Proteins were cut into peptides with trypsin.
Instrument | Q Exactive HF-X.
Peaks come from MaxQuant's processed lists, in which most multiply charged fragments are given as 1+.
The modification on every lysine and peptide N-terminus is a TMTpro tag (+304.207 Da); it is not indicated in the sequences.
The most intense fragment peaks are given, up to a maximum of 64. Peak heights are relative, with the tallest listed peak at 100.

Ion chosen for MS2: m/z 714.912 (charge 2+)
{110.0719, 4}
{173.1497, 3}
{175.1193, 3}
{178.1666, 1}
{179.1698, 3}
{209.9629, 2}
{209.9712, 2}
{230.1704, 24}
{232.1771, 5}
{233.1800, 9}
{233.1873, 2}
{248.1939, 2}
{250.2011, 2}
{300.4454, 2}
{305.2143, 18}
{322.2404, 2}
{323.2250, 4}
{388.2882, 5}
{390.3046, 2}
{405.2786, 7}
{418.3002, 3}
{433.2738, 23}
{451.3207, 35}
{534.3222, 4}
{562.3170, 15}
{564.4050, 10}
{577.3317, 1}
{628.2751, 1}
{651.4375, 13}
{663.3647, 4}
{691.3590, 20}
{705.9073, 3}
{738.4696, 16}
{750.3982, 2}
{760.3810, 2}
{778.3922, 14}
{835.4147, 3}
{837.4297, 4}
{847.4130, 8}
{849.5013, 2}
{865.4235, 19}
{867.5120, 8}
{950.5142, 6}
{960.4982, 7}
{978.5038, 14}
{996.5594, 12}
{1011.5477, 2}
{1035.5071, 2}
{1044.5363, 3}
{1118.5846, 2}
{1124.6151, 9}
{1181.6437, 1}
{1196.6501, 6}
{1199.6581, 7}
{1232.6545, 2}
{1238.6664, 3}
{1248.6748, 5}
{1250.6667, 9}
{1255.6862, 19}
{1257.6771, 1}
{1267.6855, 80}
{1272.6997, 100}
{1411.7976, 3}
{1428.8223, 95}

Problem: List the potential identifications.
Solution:
#1 QEESSLK (almost certain)

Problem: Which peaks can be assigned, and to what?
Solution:
451.3207 y1
564.4050 y2
651.4375 y3
738.4696 y4
867.5120 y5
996.5594 y6
433.2738 b1
562.3170 b2
691.3590 b3
778.3922 b4
865.4235 b5
978.5038 b6
849.5013 y5-H2O
760.3810 b4-H2O
847.4130 b5-H2O
960.4982 b6-H2O
405.2786 a1
534.3222 a2
663.3647 a3
750.3982 a4
837.4297 a5
950.5142 a6
705.9073 precursor-H2O++
1428.8223 precursor
305.2143 cleaved tag